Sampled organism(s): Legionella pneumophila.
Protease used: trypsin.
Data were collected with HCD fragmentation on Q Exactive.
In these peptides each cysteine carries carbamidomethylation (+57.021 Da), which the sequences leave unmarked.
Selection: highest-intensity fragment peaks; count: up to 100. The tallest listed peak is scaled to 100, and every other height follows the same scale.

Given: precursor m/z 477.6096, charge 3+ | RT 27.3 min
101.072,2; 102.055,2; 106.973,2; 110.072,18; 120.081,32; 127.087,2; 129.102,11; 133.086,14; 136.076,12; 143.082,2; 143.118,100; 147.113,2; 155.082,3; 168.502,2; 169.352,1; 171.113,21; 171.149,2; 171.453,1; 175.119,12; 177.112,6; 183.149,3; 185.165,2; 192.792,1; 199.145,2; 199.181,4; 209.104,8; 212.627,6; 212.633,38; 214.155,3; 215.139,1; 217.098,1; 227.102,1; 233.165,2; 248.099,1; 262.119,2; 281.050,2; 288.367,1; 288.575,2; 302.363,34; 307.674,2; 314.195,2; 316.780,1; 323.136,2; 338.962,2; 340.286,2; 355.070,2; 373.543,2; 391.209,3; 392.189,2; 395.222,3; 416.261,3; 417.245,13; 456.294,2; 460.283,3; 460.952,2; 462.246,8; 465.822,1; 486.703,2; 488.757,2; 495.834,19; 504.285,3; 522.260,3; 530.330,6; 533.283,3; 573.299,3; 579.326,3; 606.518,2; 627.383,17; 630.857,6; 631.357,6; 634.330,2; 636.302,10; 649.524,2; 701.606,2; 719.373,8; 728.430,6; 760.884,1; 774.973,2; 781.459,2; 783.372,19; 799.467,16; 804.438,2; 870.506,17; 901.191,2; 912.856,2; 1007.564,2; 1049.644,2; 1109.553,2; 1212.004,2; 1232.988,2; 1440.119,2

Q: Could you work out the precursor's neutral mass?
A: In daltons, 1429.807, from (m/z − 1.00728) × 3.

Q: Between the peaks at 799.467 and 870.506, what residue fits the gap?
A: The two peaks differ by 71.039; this matches alanine (A), residue mass 71.037.

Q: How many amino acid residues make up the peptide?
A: 14 amino acid residues.

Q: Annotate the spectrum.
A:
175.119 y1
417.245 y3
530.330 y4
627.383 y5
314.195 y5++
728.430 y6
799.467 y7
870.506 y8
1007.564 y9
504.285 y9++
630.857 y12++
171.113 b2
804.438 b9
781.459 y7-H2O
307.674 b7-H2O++
143.118 a2
127.087 internal GP-CO
143.082 internal AA
155.082 internal GP
209.104 internal HA
391.209 internal GPVH
102.055 immonium E
110.072 immonium H
631.357 y12++ M+1

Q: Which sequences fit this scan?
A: GLGPVHAATPILER
Probability correct: 99%

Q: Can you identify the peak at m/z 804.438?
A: It is b9 at m/z 804.438: the first 9 residues (GLGPVHAAT), charge 1+.